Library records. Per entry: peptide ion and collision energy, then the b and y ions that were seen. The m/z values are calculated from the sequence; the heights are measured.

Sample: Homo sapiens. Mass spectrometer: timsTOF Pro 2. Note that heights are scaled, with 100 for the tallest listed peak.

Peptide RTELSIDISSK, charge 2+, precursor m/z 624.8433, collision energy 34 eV
m/z=234.145; ab=7; label=y2
m/z=321.177; ab=26; label=y3
m/z=387.199; ab=5; label=b3
m/z=434.261; ab=46; label=y4
m/z=500.283; ab=39; label=b4
m/z=587.315; ab=20; label=b5
m/z=700.399; ab=100; label=b6
m/z=815.426; ab=27; label=b7
m/z=928.510; ab=24; label=b8
m/z=1015.542; ab=30; label=b9
m/z=1102.574; ab=11; label=b10

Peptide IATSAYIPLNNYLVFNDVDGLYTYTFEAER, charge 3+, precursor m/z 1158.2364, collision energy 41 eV
m/z=607.309; ab=77; label=b6
m/z=651.310; ab=27; label=y5
m/z=720.393; ab=12; label=b7
m/z=915.421; ab=66; label=y7
m/z=930.529; ab=42; label=b9
m/z=970.439; ab=30; label=y16++
m/z=1016.468; ab=100; label=y8
m/z=1179.532; ab=67; label=y9

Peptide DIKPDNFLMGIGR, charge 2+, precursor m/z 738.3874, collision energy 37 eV
m/z=229.118; ab=52; label=b2
m/z=232.140; ab=100; label=y2
m/z=357.213; ab=73; label=b3
m/z=402.246; ab=76; label=y4
m/z=454.266; ab=68; label=b4
m/z=533.286; ab=34; label=y5
m/z=569.293; ab=29; label=b5
m/z=646.370; ab=16; label=y6
m/z=683.336; ab=53; label=b6
m/z=907.482; ab=50; label=y8
m/z=943.488; ab=26; label=b8
m/z=1022.509; ab=38; label=y9
m/z=1119.562; ab=51; label=y10
m/z=1247.656; ab=16; label=y11

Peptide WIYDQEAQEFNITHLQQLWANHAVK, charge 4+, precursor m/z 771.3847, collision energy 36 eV
m/z=300.171; ab=100; label=b2
m/z=454.277; ab=48; label=y4
m/z=463.234; ab=61; label=b3
m/z=469.764; ab=15; label=y8++
m/z=568.320; ab=49; label=y5
m/z=639.357; ab=59; label=y6
m/z=706.320; ab=21; label=b5
m/z=773.418; ab=62; label=y13++
m/z=825.437; ab=19; label=y7
m/z=835.362; ab=58; label=b6
m/z=906.399; ab=18; label=b7
m/z=938.521; ab=43; label=y8
m/z=960.516; ab=76; label=y16++
m/z=1034.458; ab=23; label=b8
m/z=1066.579; ab=44; label=y9
m/z=1089.066; ab=58; label=y18++
m/z=1124.585; ab=35; label=y19++
m/z=1163.500; ab=66; label=b9
m/z=1189.106; ab=40; label=y20++
m/z=1310.649; ab=36; label=y22++
m/z=1545.828; ab=33; label=y13

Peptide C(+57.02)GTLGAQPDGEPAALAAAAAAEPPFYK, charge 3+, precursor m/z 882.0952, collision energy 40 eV
m/z=319.107; ab=32; label=b3
m/z=432.191; ab=47; label=b4
m/z=554.297; ab=53; label=y4
m/z=651.350; ab=88; label=y5
m/z=660.353; ab=98; label=y13++
m/z=688.308; ab=51; label=b7
m/z=779.917; ab=100; label=y16++
m/z=780.393; ab=50; label=y6
m/z=851.430; ab=28; label=y7
m/z=900.388; ab=66; label=b9
m/z=922.467; ab=12; label=y8
m/z=978.989; ab=63; label=y20++
m/z=993.504; ab=42; label=y9
m/z=1064.541; ab=28; label=y10
m/z=1086.452; ab=47; label=b11
m/z=1135.578; ab=59; label=y11
m/z=1254.542; ab=67; label=b13
m/z=1325.579; ab=84; label=b14
m/z=1509.700; ab=10; label=b16

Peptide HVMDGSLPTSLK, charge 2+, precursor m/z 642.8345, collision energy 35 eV
m/z=237.135; ab=83; label=b2
m/z=347.229; ab=52; label=y3
m/z=368.175; ab=32; label=b3
m/z=483.202; ab=32; label=b4
m/z=540.224; ab=69; label=b5
m/z=545.329; ab=36; label=y5
m/z=627.255; ab=35; label=b6
m/z=658.413; ab=47; label=y6
m/z=740.340; ab=39; label=b7
m/z=802.467; ab=36; label=y8
m/z=917.494; ab=100; label=y9
m/z=938.440; ab=49; label=b9
m/z=1025.472; ab=33; label=b10
m/z=1048.534; ab=89; label=y10
m/z=1138.556; ab=21; label=b11
m/z=1147.603; ab=42; label=y11